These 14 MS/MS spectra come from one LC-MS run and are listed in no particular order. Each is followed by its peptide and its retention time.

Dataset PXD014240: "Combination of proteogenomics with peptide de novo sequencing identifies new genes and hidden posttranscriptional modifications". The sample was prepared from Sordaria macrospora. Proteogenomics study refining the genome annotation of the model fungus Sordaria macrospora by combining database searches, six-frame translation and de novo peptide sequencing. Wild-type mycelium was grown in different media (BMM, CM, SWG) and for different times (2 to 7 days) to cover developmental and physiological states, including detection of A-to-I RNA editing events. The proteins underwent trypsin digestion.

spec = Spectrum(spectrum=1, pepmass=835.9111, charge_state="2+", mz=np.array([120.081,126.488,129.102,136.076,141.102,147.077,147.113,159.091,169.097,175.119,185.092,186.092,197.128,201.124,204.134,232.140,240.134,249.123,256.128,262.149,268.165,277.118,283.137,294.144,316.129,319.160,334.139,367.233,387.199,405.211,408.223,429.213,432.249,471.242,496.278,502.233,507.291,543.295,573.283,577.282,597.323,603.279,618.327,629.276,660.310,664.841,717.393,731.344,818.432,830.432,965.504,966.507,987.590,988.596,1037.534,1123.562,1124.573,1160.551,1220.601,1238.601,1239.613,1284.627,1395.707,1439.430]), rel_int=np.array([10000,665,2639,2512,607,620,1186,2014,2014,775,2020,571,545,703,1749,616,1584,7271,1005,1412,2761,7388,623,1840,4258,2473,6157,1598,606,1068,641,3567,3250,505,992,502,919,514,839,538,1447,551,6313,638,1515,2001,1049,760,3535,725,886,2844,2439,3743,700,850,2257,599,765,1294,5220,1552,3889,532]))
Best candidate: FEGVDSAFTVWLN(deam)GK
Posterior probability: 99%
Identified fragments: 120.081 [Imm-F]; 129.102 [y1-H2O]; 147.113 [y1]; 159.091 [Imm-W]; 201.124 [int. TV]; 204.134 [y2]; 249.123 [a2]; 277.118 [b2]; 316.129 [b3-H2O]; 319.160 [y3]; 334.139 [b3]; 387.199 [int. TVW]; 432.249 [y4]; 618.327 [y5]; 717.393 [y6]; 818.432 [y7]; 965.504 [y8]; 1123.562 [y10]; 1220.601 [y11-H2O]; 1238.601 [y11]
RT: 87.6 min

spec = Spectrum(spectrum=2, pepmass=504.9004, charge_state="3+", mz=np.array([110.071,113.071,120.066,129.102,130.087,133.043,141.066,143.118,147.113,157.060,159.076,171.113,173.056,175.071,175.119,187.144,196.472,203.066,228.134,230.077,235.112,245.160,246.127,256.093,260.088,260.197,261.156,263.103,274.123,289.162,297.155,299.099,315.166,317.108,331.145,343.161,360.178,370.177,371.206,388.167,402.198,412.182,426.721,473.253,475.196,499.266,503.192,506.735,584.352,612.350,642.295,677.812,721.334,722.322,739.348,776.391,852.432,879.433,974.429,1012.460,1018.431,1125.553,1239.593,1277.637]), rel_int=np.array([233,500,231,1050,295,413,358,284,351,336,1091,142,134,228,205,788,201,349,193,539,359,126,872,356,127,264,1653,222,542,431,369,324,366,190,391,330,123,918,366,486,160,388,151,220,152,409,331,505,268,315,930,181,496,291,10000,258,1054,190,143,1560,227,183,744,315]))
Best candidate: ASDGGIC(cam)IPHSENR
Posterior probability: 99%
Identified fragments: 110.071 [Imm-H]; 133.043 [Imm-C(cam)]; 141.066 [b2-H2O]; 143.118 [int. GI-CO]; 159.076 [b2]; 171.113 [int. GI]; 173.056 [int. DG]; 175.071 [int. SD-CO]; 175.119 [y1]; 203.066 [int. SD]; 228.134 [int. GGI]; 230.077 [int. DGG]; 246.127 [int. IC(cam)-CO]; 256.093 [b3-H2O]; 260.088 [int. SDG]; 274.123 [int. IC(cam)]; 289.162 [y2]; 317.108 [int. SDGG]; 331.145 [int. GIC(cam)]; 343.161 [int. DGGI]; 370.177 [y6^2]; 388.167 [int. GGIC(cam)]; 426.721 [y7^2]; 506.735 [y8^2]; 642.295 [y5]; 677.812 [y12^2]; 721.334 [y13^2]; 722.322 [y6-NH3]; 739.348 [y6]; 852.432 [y7]; 1012.460 [y8]; 1125.553 [y9]; 1239.593 [y11]
RT: 20.2 min

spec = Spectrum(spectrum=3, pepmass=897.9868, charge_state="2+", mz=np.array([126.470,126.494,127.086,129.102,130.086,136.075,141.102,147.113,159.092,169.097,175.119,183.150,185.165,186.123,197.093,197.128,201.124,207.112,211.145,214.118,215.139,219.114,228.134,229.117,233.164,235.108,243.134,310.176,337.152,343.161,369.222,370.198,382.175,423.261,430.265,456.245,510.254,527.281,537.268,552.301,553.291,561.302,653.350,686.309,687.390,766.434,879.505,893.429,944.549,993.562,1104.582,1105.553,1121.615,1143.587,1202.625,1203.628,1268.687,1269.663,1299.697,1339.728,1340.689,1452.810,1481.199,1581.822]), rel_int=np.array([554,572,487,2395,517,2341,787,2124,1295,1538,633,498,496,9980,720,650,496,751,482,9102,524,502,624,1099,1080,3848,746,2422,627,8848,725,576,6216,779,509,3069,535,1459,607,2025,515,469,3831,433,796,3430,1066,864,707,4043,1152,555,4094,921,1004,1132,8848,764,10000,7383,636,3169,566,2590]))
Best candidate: NVELAFQNILTEIYK
Posterior probability: 99%
Identified fragments: 129.102 [y1-H2O]; 130.086 [y1-NH3]; 136.075 [Imm-Y]; 147.113 [y1]; 186.123 [a2]; 197.093 [b2-NH3]; 197.128 [int. LT-H2O]; 201.124 [int. VE-CO]; 214.118 [b2]; 215.139 [int. LT]; 219.114 [int. AF]; 228.134 [int. NI]; 229.117 [int. VE]; 243.134 [int. EL]; 310.176 [y2]; 343.161 [b3]; 423.261 [y3]; 456.245 [b4]; 510.254 [b5-NH3]; 527.281 [b5]; 552.301 [y4]; 653.350 [y5]; 766.434 [y6]; 993.562 [y8]; 1121.615 [y9]; 1268.687 [y10]; 1339.728 [y11]; 1452.810 [y12]
RT: 99.4 min

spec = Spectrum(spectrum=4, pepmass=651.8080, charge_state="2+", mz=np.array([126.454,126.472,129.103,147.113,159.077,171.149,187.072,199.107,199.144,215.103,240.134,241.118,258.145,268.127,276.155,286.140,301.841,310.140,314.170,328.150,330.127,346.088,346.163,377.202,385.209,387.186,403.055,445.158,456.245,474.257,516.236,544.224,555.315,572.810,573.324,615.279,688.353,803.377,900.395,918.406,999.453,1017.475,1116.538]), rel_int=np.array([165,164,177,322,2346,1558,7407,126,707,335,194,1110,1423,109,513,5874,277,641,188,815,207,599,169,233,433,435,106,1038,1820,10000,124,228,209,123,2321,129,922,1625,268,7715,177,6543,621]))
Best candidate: DAVVDDDVPTEK
Posterior probability: 99%
Identified fragments: 129.103 [y1-H2O]; 147.113 [y1]; 159.077 [a2]; 171.149 [int. VV-CO]; 187.072 [b2]; 199.107 [int. PT]; 199.144 [int. VV]; 215.103 [int. VD]; 258.145 [a3]; 268.127 [b3-H2O]; 276.155 [y2]; 286.140 [b3]; 310.140 [int. PTE-H2O]; 314.170 [int. VVD]; 328.150 [int. PTE]; 346.088 [int. DDD]; 377.202 [y3]; 385.209 [b4]; 445.158 [int. VDDD]; 456.245 [y4-H2O]; 474.257 [y4]; 555.315 [y5-H2O]; 573.324 [y5]; 688.353 [y6]; 803.377 [y7]; 900.395 [y8-H2O]; 918.406 [y8]; 1017.475 [y9]; 1116.538 [y10]
RT: 29.0 min

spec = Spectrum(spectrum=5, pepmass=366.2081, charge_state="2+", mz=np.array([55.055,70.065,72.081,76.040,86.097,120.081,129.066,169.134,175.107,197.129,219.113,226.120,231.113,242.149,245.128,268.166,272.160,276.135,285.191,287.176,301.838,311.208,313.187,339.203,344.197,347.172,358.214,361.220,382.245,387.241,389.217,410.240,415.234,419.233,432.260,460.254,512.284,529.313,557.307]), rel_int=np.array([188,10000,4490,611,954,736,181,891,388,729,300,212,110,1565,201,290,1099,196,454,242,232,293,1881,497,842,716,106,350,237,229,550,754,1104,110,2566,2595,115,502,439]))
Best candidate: AGLAFPVG
Posterior probability: 99%
Identified fragments: 70.065 [Imm-P]; 72.081 [Imm-V]; 76.040 [y1]; 86.097 [Imm-L/I]; 120.081 [Imm-F]; 129.066 [b2]; 169.134 [int. PV-CO]; 175.107 [y2]; 197.129 [int. PV]; 219.113 [int. AF]; 242.149 [b3]; 245.128 [int. FP]; 272.160 [y3]; 285.191 [a4]; 313.187 [b4]; 344.197 [int. FPV]; 389.217 [int. GLAF]; 415.234 [int. AFPV]; 419.233 [y4]; 432.260 [a5]; 460.254 [b5]; 529.313 [a6]; 557.307 [b6]
RT: 65.6 min

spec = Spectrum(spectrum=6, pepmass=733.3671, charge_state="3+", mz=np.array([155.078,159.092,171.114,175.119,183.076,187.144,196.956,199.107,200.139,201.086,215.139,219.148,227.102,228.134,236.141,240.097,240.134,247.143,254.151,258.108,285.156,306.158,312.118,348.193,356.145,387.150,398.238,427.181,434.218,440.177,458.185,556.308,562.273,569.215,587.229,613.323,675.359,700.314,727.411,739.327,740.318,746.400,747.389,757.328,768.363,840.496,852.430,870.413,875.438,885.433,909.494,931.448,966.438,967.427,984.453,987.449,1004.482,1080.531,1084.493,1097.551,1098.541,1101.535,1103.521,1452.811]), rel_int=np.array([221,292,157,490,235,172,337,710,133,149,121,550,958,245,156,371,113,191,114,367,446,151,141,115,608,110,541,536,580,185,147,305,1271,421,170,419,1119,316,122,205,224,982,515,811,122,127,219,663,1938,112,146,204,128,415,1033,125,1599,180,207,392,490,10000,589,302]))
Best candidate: EAEQELGLNIPEEAIQQMR
Posterior probability: 99%
Identified fragments: 171.114 [int. LG]; 175.119 [y1]; 183.076 [b2-H2O]; 199.107 [int. PE-CO]; 200.139 [int. LN-CO]; 201.086 [b2]; 227.102 [int. PE]; 228.134 [int. LN]; 240.097 [int. EQ-H2O]; 258.108 [int. EQ]; 285.156 [int. GLN]; 306.158 [y2]; 312.118 [b3-H2O]; 356.145 [int. PEE]; 387.150 [int. EQE]; 398.238 [int. LGLN]; 427.181 [int. PEEA]; 434.218 [y3]; 440.177 [b4-H2O]; 458.185 [b4]; 562.273 [y4]; 569.215 [b5-H2O]; 587.229 [b5]; 675.359 [y5]; 700.314 [b6]; 739.327 [b7-H2O]; 740.318 [b7-NH3]; 746.400 [y6]; 757.328 [b7]; 870.413 [b8]; 875.438 [y7]; 966.438 [b9-H2O]; 967.427 [b9-NH3]; 984.453 [b9]; 987.449 [y8-NH3]; 1004.482 [y8]; 1080.531 [b10-NH3]; 1084.493 [y9-NH3]; 1097.551 [b10]; 1101.535 [y9]
RT: 77.3 min

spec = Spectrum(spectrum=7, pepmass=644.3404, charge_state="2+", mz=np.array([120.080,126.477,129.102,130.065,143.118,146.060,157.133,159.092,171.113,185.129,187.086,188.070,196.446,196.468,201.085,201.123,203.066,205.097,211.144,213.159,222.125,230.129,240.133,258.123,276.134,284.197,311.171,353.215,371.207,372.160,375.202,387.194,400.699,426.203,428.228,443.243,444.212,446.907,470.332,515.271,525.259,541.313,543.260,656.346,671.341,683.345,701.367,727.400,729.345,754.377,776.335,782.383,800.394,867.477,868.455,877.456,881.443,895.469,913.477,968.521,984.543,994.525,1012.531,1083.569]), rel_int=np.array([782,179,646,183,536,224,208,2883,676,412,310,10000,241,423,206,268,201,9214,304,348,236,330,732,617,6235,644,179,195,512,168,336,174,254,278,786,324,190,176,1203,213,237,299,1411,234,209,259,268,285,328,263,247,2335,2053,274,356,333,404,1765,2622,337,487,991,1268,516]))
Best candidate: EKDGLWAIVAW
Posterior probability: 99%
Identified fragments: 143.118 [int. GL-CO]; 157.133 [int. AI-CO]; 159.092 [Imm-W]; 171.113 [int. GL]; 185.129 [int. AI]; 187.086 [y1-H2O]; 205.097 [y1]; 213.159 [int. IV]; 240.133 [b2-H2O]; 258.123 [y2-H2O]; 276.134 [y2]; 284.197 [int. AIV]; 371.207 [int. LWA]; 375.202 [y3]; 400.699 [b7^2]; 428.228 [int. GLWA]; 525.259 [b5-H2O]; 729.345 [b6]; 782.383 [b7-H2O]; 800.394 [b7]; 895.469 [b8-H2O]; 913.477 [b8]; 984.543 [a9]; 994.525 [b9-H2O]; 1012.531 [b9]; 1083.569 [b10]
RT: 90.9 min

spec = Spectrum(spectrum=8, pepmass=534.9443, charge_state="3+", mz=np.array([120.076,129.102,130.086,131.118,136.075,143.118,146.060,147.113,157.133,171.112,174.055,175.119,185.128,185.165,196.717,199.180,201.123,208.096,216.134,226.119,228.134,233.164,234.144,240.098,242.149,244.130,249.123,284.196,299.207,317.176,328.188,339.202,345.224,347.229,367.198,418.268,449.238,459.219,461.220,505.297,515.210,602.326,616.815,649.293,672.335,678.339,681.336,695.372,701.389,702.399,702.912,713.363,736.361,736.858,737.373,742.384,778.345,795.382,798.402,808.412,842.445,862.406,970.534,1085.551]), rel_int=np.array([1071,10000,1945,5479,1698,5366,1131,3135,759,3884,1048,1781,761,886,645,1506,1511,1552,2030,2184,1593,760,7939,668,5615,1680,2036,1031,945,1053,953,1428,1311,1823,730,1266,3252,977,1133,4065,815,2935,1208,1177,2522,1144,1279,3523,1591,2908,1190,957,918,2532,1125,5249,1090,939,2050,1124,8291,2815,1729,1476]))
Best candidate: LQEFDKFW(kyn)SAISK
Posterior probability: 90%
Identified fragments: 129.102 [y1-H2O]; 130.086 [y1-NH3]; 147.113 [y1]; 201.123 [y4-NH3^2]; 216.134 [y2-H2O]; 234.144 [y2]; 242.149 [b2]; 347.229 [y3]; 418.268 [y4]; 505.297 [y5]; 616.815 [y10^2]; 672.335 [y11-H2O^2]; 678.339 [y6-NH3]; 681.336 [y11^2]; 695.372 [y6]; 736.361 [y12-H2O^2]; 736.858 [y12-NH3^2]; 842.445 [y7]; 970.534 [y8]; 1085.551 [y9]
RT: 59.7 min

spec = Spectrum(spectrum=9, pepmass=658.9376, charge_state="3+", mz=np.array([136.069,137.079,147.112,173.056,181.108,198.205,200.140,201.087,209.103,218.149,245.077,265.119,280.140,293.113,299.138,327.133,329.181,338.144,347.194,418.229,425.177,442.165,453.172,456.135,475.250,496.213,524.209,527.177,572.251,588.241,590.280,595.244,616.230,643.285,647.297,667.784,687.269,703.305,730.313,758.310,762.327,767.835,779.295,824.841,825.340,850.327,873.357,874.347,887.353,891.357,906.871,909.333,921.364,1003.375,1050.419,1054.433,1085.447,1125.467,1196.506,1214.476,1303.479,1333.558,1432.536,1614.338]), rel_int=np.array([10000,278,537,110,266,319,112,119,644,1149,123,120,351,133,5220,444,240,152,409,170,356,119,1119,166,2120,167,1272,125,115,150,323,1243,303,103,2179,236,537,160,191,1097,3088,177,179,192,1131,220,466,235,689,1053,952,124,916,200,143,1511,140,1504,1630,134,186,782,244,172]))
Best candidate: YYDEAHAAYEN(deam)GDGAEAK
Posterior probability: 99%
Identified fragments: 147.112 [y1]; 173.056 [int. N(deam)G]; 181.108 [int. AH-CO]; 200.140 [y2-H2O]; 201.087 [int. EA]; 209.103 [int. AH]; 218.149 [y2]; 245.077 [int. DE]; 265.119 [int. YE-CO]; 280.140 [int. AHA]; 293.113 [int. YE]; 299.138 [a2]; 327.133 [b2]; 329.181 [y3-H2O]; 338.144 [int. EAH]; 347.194 [y3]; 418.229 [y4]; 442.165 [b3]; 453.172 [int. DEAH]; 475.250 [y5]; 590.280 [y6]; 647.297 [y7]; 758.310 [y15-H2O^2]; 762.327 [y8]; 779.295 [b6]; 824.841 [y16^2]; 850.327 [b7]; 873.357 [y9-H2O]; 874.347 [y9-NH3]; 891.357 [y9]; 921.364 [b8]; 1054.433 [y10]; 1125.467 [y11]; 1196.506 [y12]; 1333.558 [y13]
RT: 19.6 min

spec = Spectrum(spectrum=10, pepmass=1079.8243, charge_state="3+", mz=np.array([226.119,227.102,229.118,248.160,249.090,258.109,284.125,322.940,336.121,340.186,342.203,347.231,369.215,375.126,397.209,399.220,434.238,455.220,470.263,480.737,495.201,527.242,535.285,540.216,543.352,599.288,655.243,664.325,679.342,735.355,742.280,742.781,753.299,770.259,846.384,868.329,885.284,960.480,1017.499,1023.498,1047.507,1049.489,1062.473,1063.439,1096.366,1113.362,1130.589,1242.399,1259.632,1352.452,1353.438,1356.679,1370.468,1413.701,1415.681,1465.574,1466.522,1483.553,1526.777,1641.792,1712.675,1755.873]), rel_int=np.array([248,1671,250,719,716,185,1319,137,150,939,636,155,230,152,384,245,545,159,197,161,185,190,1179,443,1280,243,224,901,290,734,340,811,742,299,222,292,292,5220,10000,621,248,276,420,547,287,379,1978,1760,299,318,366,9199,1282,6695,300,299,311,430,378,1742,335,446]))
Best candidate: TM(ox)SGFDDN(deam)GGNEQLIDLGPELGPQAETWTK
Posterior probability: 95%
Identified fragments: 226.119 [int. PQ]; 227.102 [int. PE]; 229.118 [int. ID]; 248.160 [y2]; 249.090 [b2]; 258.109 [int. EQ]; 284.125 [int. GPE]; 336.121 [b3]; 340.186 [int. PEL]; 342.203 [int. LID]; 375.126 [b4-H2O]; 397.209 [int. LGPE]; 399.220 [int. IDLG]; 434.238 [y3]; 480.737 [y8^2]; 527.242 [int. PQAET]; 535.285 [y4]; 540.216 [b5]; 655.243 [b6]; 664.325 [y5]; 735.355 [y6]; 770.259 [b7]; 846.384 [y7-NH3]; 885.284 [b8]; 960.480 [y8]; 1017.499 [y9]; 1096.366 [b11-NH3]; 1113.362 [b11]; 1130.589 [y10]; 1242.399 [b12]; 1259.632 [y11]; 1352.452 [b13-H2O]; 1353.438 [b13-NH3]; 1356.679 [y12]; 1370.468 [b13]; 1413.701 [y13]; 1465.574 [b14-H2O]; 1466.522 [b14-NH3]; 1483.553 [b14]; 1526.777 [y14]; 1641.792 [y15]
RT: 85.3 min

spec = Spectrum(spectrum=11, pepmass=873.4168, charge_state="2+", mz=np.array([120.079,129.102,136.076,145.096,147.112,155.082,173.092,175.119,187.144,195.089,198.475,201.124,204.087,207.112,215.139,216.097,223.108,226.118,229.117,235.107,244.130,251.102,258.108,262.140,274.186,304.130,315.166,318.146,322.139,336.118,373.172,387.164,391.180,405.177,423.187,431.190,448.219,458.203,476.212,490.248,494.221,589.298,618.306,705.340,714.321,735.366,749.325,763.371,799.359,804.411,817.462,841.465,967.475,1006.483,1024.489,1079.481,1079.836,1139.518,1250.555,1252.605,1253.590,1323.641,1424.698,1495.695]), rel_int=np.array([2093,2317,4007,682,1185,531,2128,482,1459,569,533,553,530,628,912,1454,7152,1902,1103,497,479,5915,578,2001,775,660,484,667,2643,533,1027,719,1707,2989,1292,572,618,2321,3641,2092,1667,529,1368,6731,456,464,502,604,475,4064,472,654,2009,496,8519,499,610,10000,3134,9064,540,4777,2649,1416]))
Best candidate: SYATALDGYVSQVEDK
Posterior probability: 99%
Identified fragments: 129.102 [y1-H2O]; 136.076 [Imm-Y]; 145.096 [int. AT-CO]; 147.112 [y1]; 155.082 [int. AT-H2O]; 173.092 [int. AT]; 201.124 [int. LD-CO]; 207.112 [int. YA-CO]; 216.097 [int. SQ]; 223.108 [a2]; 229.117 [int. LD]; 235.107 [int. YA]; 244.130 [y2-H2O]; 251.102 [b2]; 262.140 [y2]; 304.130 [b3-H2O]; 315.166 [int. VSQ]; 322.139 [b3]; 336.118 [int. DGY]; 373.172 [y3-H2O]; 391.180 [y3]; 405.177 [b4-H2O]; 423.187 [b4]; 476.212 [b5-H2O]; 490.248 [y4]; 494.221 [b5]; 589.298 [b6-H2O]; 618.306 [y5]; 705.340 [y6]; 804.411 [y7]; 967.475 [y8]; 1006.483 [y9-H2O]; 1024.489 [y9]; 1139.518 [y10]; 1252.605 [y11]; 1323.641 [y12]; 1424.698 [y13]
RT: 59.5 min

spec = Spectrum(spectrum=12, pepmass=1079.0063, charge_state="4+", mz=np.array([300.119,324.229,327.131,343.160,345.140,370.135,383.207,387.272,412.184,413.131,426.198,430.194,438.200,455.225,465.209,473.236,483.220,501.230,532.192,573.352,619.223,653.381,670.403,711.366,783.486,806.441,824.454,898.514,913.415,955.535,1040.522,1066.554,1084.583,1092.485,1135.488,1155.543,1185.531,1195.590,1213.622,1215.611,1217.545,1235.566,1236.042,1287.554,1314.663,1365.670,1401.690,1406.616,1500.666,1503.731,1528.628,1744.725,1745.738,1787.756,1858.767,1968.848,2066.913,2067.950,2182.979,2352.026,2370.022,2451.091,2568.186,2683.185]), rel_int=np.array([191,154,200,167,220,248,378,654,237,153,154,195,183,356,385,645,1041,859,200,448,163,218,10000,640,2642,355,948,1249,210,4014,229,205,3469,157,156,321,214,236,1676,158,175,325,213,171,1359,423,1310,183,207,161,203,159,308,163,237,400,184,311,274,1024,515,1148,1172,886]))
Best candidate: AN(deam)GGSLPLITDDEESTADAHSWTVVDQTSTEEGDIPWVIR
Posterior probability: 90%
Identified fragments: 324.229 [int. LPL]; 327.131 [int. DQT-H2O]; 343.160 [int. VDQ]; 345.140 [int. DQT]; 370.135 [b5-H2O]; 383.207 [int. PWV]; 387.272 [y3]; 473.236 [a6]; 483.220 [b6-H2O]; 501.230 [b6]; 573.352 [y4]; 653.381 [y5-NH3]; 670.403 [y5]; 711.366 [b8]; 783.486 [y6]; 806.441 [b9-H2O]; 824.454 [b9]; 898.514 [y7]; 955.535 [y8]; 1040.522 [b11]; 1066.554 [y9-H2O]; 1084.583 [y9]; 1155.543 [b12]; 1185.531 [b23^2]; 1195.590 [y10-H2O]; 1213.622 [y10]; 1314.663 [y11]; 1401.690 [y12]; 1500.666 [b15]; 1787.756 [b18]; 2352.026 [b23-H2O]; 2370.022 [b23]; 2451.091 [b24-H2O]; 2568.186 [b25]; 2683.185 [b26]
RT: 97.5 min

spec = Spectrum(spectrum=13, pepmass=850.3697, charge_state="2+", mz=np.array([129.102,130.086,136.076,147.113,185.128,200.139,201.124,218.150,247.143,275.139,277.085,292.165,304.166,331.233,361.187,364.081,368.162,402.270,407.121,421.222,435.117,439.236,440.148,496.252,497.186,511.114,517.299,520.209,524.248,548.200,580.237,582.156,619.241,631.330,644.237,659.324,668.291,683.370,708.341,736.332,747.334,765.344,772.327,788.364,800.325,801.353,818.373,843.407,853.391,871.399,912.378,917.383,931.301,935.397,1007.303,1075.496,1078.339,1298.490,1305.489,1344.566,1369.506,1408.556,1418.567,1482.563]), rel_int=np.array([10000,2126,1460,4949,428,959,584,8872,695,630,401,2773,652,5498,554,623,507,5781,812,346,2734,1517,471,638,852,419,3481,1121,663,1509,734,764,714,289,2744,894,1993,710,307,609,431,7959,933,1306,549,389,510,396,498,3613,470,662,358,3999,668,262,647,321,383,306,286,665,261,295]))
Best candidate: YKFGYEM(ox)PC(triox)DALAK
Posterior probability: 90%
Identified fragments: 129.102 [y1-H2O]; 130.086 [y1-NH3]; 136.076 [Imm-Y]; 147.113 [y1]; 185.128 [int. AL]; 200.139 [y2-H2O]; 201.124 [y2-NH3]; 218.150 [y2]; 275.139 [b2-NH3]; 277.085 [int. EM(ox)]; 292.165 [b2]; 331.233 [y3]; 364.081 [int. PC(triox)D]; 368.162 [int. FGY]; 402.270 [y4]; 421.222 [b3-H2O]; 435.117 [int. PC(triox)DA]; 439.236 [b3]; 440.148 [int. YEM(ox)]; 496.252 [b4]; 511.114 [int. M(ox)PC(triox)D]; 517.299 [y5]; 548.200 [int. PC(triox)DAL]; 619.241 [int. PC(triox)DALA]; 659.324 [b5]; 668.291 [y6]; 747.334 [y7-H2O]; 765.344 [y7]; 788.364 [b6]; 818.373 [prec-CH4SO^2]; 871.399 [b7-CH4SO]; 912.378 [y8]; 917.383 [b7-H2O]; 935.397 [b7]; 1369.506 [b11]
RT: 45.2 min

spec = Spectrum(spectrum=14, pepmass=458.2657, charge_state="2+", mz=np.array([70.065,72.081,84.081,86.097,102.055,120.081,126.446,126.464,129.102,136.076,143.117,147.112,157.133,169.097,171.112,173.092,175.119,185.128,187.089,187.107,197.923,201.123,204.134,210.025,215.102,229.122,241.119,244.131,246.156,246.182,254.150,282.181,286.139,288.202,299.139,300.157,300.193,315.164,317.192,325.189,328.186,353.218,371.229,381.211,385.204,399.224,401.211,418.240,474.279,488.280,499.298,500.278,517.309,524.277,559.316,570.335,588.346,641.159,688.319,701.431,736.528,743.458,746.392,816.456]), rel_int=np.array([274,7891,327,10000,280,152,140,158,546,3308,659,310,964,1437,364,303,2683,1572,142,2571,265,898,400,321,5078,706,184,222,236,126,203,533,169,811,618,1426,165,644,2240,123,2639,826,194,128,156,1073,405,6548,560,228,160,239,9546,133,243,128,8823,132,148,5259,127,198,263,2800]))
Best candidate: VDLAVTAAR
Posterior probability: 99%
Identified fragments: 72.081 [Imm-V]; 86.097 [Imm-L/I]; 143.117 [int. AV-CO]; 157.133 [int. LA-CO]; 171.112 [int. AV]; 173.092 [int. TA]; 175.119 [y1]; 185.128 [int. LA]; 187.107 [a2]; 201.123 [int. VT]; 215.102 [b2]; 244.131 [int. TAA]; 246.156 [y2]; 300.157 [int. DLA]; 300.193 [a3]; 317.192 [y3]; 328.186 [b3]; 371.229 [a4]; 381.211 [b4-H2O]; 399.224 [b4]; 401.211 [y4-NH3]; 418.240 [y4]; 499.298 [y5-H2O]; 500.278 [y5-NH3]; 517.309 [y5]; 570.335 [y6-H2O]; 588.346 [y6]; 701.431 [y7]; 816.456 [y8]
RT: 29.5 min